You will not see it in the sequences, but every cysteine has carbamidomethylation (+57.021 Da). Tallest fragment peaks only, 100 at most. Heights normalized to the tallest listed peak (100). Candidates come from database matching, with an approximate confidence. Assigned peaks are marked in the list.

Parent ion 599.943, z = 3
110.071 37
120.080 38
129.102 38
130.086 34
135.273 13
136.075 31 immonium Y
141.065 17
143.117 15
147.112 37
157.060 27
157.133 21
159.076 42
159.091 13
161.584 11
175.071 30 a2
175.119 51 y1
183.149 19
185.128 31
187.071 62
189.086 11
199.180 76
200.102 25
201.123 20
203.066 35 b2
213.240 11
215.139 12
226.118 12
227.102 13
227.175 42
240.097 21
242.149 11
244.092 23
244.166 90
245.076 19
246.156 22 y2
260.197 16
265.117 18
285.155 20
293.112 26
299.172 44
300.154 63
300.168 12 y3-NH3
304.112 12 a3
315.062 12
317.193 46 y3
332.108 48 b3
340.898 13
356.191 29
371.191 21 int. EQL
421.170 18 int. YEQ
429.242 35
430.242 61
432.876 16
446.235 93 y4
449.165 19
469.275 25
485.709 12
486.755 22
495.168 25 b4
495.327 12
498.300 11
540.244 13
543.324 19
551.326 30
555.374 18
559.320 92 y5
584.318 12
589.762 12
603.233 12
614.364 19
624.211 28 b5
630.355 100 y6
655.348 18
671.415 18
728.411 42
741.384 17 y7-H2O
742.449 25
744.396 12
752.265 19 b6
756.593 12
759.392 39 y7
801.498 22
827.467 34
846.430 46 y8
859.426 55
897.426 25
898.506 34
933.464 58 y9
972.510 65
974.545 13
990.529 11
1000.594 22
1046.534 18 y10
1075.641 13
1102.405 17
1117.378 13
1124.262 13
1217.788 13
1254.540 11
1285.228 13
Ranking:
#1 SDEYEQLSSEALEAAR (99%)
Calculated monoisotopic mass: 1796.8065 Da | Share of listed intensity explained: 31% | Measured neutral mass: 1796.807 Da

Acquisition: The sample was taken from Homo sapiens. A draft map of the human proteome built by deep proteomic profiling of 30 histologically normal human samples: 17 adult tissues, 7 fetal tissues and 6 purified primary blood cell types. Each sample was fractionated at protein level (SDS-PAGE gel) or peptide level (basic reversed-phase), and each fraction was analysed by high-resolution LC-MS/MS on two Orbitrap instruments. Recorded for this sample: clinical group: histologically normal; time: adult; material: B cells; extract: basic reversed-phase peptide fractionation; method: basic reversed-phase fractionation, LTQ Orbitrap Elite; fraction: 19. The method of fragmentation was HCD.